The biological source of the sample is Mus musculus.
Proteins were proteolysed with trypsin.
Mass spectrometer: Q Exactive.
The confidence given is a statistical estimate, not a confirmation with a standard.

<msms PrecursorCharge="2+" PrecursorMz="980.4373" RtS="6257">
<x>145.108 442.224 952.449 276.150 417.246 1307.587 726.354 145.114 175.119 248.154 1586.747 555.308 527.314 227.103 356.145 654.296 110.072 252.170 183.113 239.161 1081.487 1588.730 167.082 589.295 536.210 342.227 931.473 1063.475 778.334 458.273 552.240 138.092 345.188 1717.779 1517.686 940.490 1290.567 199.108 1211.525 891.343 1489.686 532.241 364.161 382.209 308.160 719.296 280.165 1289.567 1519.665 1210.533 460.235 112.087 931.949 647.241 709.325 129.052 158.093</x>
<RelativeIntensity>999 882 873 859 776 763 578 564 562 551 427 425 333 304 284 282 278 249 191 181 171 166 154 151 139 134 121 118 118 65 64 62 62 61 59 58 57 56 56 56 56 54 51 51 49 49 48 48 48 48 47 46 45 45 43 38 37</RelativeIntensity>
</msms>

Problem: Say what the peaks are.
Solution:
175.12: y1
417.25: y3
589.30: y5
726.35: y6
952.45: y8
1081.49: y9
1210.53: y10
1307.59: y11
654.30: y11 2+
276.15: b1
158.09: y1-NH3
709.33: y6-NH3
1063.48: y9-H2O
532.24: y9-H2O 2+
1289.57: y11-H2O
1290.57: y11-NH3
1489.69: y13-H3PO4
1586.75: y14-H3PO4
442.22: b3-H3PO4
555.31: b4-H3PO4
248.15: a1
199.11: int(PE-CO)
227.10: int(PE)
356.15: int(PEE)
364.16: int(PEH)
536.21: int(PEHGD)
719.30: int(PEEPEH)
110.07: imm H
112.09: imm R-NH3
145.11: cleaved tag

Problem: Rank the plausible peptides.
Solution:
1. (itraq4)-MPS(ph)IPEEPEHGDLER (prob. 0.99)

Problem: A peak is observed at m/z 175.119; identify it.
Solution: m/z 175.119 is identified as y1, representing the last residue (R), charge 1+.